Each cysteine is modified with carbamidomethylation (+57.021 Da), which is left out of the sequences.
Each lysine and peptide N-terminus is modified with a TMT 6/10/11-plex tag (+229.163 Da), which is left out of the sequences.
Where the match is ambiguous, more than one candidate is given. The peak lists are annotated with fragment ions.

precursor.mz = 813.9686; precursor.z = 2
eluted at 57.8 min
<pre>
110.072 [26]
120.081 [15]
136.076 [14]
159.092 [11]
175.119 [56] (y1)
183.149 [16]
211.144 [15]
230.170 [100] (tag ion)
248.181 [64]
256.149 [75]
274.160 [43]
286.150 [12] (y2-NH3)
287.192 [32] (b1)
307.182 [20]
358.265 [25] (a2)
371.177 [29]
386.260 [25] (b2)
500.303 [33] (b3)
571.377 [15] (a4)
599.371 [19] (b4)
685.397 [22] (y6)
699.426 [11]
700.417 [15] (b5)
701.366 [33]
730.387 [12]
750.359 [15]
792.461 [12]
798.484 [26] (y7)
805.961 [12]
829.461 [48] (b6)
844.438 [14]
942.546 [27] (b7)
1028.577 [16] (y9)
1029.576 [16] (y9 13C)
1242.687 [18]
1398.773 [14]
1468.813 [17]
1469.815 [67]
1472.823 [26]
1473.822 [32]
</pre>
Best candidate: GVNVTELPIATQR - 99%
Modifications: only the fixed ones; Formula: C68[13C]4H124N19[15N]O22; Mass error: -4.7 ppm; Explained intensity: 44%; Backbone bonds with an ion: 8 of 12; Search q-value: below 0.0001; Measured neutral mass: 1625.923 Da; Residues the ladder does not order: P8-Q12

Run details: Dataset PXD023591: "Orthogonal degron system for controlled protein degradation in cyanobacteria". Organism(s): Synechococcus elongatus PCC 7942 = FACHB-805. The study installs and optimizes an orthogonal degron system for inducible, controlled protein degradation in the cyanobacterium Synechococcus elongatus PCC 7942. Proteome-wide effects were assessed by TMT-labelled quantitative proteomics comparing uninduced cultures with cultures induced for 2 h and 4 h, three replicates each, all multiplexed in one run. Conditions of this sample: strain: PCC 7942; method: TMT labelling, nanoLC-MS/MS Q Exactive HF-X, HCD DDA; mixed conditions: uninduced, 2 h induced, 4 h induced degron system (3 replicates each). The protein sample was treated with trypsin for digestion.